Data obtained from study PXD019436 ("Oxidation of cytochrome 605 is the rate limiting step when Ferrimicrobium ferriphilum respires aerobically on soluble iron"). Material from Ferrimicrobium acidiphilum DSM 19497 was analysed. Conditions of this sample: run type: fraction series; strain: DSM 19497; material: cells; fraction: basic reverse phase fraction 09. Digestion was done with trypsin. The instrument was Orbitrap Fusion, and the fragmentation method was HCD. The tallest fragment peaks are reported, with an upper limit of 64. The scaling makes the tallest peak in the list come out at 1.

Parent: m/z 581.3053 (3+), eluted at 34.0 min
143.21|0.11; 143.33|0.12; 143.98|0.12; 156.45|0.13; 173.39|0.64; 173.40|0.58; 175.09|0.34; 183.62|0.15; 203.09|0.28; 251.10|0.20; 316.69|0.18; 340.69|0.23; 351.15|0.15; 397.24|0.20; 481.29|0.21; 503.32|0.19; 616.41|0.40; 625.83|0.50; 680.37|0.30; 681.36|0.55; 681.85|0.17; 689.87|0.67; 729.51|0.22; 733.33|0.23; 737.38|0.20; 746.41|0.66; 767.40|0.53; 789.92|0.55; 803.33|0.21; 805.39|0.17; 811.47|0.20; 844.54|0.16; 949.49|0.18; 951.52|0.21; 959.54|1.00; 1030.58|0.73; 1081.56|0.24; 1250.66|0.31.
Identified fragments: 251.10 [b2] | 340.69 [y5 2+] | 625.83 [y11 2+] | 680.37 [y5] | 681.36 [y12-NH3 2+] | 689.87 [y12 2+] | 746.41 [y13 2+] | 767.40 [y6] | 789.92 [y14 2+] | 951.52 [y8] | 1250.66 [y11]
Suggested sequence: YSLQAVEAISEKEFK
Posterior probability: 99%
Other possibilities: none found
Theoretical neutral mass: 1740.8934 Da
Taxon: Ferrimicrobium acidiphilum
Stretches of unproven order: A5-E7, A8-I9, E11-K15